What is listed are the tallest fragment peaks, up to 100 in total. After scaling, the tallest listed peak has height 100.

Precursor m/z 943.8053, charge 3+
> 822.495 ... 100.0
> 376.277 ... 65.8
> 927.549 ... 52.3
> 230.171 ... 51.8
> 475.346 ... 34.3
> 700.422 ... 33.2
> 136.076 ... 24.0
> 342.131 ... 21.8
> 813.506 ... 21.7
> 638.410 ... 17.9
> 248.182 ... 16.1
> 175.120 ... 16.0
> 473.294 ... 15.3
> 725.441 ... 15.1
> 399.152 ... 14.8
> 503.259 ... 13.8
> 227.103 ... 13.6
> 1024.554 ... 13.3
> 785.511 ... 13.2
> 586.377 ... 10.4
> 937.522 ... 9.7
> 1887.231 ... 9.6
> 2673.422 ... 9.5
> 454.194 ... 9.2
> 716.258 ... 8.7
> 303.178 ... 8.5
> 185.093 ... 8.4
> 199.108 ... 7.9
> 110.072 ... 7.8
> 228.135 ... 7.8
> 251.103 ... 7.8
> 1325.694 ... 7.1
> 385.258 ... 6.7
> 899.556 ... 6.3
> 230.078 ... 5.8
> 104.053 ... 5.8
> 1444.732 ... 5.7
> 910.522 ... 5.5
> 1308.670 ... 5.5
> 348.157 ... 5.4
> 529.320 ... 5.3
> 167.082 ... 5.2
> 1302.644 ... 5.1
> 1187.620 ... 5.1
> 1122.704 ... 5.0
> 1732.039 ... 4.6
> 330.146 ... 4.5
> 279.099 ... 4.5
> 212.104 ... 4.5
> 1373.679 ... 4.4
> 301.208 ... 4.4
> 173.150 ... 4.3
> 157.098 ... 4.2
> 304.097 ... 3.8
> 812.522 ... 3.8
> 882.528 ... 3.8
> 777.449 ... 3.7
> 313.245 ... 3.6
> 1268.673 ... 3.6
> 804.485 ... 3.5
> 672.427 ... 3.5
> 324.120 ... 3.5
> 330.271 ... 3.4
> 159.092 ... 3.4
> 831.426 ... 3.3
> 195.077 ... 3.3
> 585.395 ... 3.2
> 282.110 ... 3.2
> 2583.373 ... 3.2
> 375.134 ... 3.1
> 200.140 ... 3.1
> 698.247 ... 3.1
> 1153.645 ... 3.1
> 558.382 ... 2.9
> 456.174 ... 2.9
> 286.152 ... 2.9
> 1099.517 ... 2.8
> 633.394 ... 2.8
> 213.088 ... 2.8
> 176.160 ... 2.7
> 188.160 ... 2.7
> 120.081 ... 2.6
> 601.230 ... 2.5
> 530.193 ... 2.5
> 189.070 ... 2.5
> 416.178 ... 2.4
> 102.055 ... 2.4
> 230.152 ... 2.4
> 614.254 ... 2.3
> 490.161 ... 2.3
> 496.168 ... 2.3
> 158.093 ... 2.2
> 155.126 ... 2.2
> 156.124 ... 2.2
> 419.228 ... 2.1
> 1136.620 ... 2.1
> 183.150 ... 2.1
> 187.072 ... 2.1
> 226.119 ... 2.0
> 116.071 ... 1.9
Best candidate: DK[TMT6plex]LNINPEDGMADYSDPSYVK[TMT6plex]
Confidence: secure, 99%
Runners-up: none in contention
Modified residues: a TMT 6/10/11-plex tag on K2 and a TMT 6/10/11-plex tag on K21; Chemical formula: C118[13C]8H195N27[15N]2O42S; Mass error: -0.1 ppm; Share of listed intensity explained: 76%; Backbone bonds with an ion: 18 of 20; Taxon: Homo sapiens
Fragment assignments: 376.277 y1+ +K[TMT6plex]; 475.346 y2+ +V; 638.410 y3+ +Y; 725.441 y4+ +S; 822.495 y5+ +P; 937.522 y6+ +D; 1024.554 y7+ +S; 1187.620 y8+ +Y; 1302.644 y9+ +D; 1373.679 y10+ +A; 473.294 b2+ +DK[TMT6plex]; 586.377 b3+ +L; 700.422 b4+ +N; 813.506 b5+ +I; 927.549 b6+ +N; 1153.645 b8+ +PE; 1268.673 b9+ +D; 1325.694 b10+ +G; 804.485 y5-H2O+; 910.522 b6-NH3+; 1136.620 b8-NH3+; 1308.670 b10-NH3+; 558.382 a3+; 672.427 a4+; 785.511 a5+; 899.556 a6+; 157.098 internal PS-CO; 167.082 internal PS-H2O; 185.093 internal PS; 187.072 internal AD; 189.070 internal GM; 199.108 internal PE-CO; 200.140 internal LN-CO; 212.104 internal NP; 213.088 internal DP; 227.103 internal PE; 228.135 internal LN; 251.103 internal YS; 279.099 internal DY; 304.097 internal DGM; 324.120 internal PED-H2O; 330.146 internal PSY-H2O; 342.131 internal PED; 348.157 internal PSY; 375.134 internal DGMA; 399.152 internal PEDG; 456.174 internal NPED; 530.193 internal PEDGM; 585.395 internal K[TMT6plex]LN; 601.230 internal PEDGMA; 102.055 immonium E; 104.053 immonium M; 136.076 immonium Y; 230.171 tag ion

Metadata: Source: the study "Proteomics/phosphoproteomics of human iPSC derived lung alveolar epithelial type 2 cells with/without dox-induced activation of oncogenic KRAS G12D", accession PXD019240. Source organism: Homo sapiens. enzyme=trypsin. Mass spectrometer used: Q Exactive HF-X. Processing: isotope clusters collapsed and converted to charge 1; other peaks left as measured.